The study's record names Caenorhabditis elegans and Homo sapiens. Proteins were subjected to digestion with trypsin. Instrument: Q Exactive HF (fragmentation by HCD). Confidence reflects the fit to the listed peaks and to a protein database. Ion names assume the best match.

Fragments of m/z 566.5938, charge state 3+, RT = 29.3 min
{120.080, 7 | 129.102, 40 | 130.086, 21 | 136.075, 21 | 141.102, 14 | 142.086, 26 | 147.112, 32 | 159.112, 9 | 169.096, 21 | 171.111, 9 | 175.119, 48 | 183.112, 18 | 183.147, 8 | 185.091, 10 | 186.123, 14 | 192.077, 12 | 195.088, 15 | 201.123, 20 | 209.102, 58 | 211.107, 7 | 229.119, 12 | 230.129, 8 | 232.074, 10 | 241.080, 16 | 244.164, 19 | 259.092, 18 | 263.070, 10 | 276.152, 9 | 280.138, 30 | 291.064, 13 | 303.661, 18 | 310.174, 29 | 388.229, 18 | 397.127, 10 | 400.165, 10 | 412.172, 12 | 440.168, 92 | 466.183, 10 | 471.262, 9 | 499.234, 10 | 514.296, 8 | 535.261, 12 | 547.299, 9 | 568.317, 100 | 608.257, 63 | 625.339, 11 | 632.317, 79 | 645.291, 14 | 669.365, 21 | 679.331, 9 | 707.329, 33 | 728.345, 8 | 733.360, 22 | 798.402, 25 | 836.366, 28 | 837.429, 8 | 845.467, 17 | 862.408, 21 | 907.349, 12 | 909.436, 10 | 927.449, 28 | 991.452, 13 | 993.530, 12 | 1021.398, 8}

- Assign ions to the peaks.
  175.119  y1 +R
388.229  y3 +NV
535.261  y4 +M(ox)
632.317  y5 +P
733.360  y6 +T
862.408  y7 +E
991.452  y8 +E
209.102  b2 +AH
280.138  b3 +A
440.168  b4 +C(cam)
608.257  b6 +PA
707.329  b7 +V
836.366  b8 +E
471.262  y4-CH4SO
568.317  y5-CH4SO
669.365  y6-CH4SO
798.402  y7-CH4SO
927.449  y8-CH4SO
412.172  a4
679.331  a7
400.165  int(AC(cam)PA)
466.183  int(HAC(cam)P)

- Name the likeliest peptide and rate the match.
  AHAC(cam)PAVEETPM(ox)NVR (99%)

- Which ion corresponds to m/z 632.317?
  m/z 632.317: y5, the last 5 residues (PMNVR), charge 1+.

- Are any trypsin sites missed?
  There are none.

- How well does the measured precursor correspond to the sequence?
  Calculation gives m/z 566.5960, hence an error of -3.9 ppm.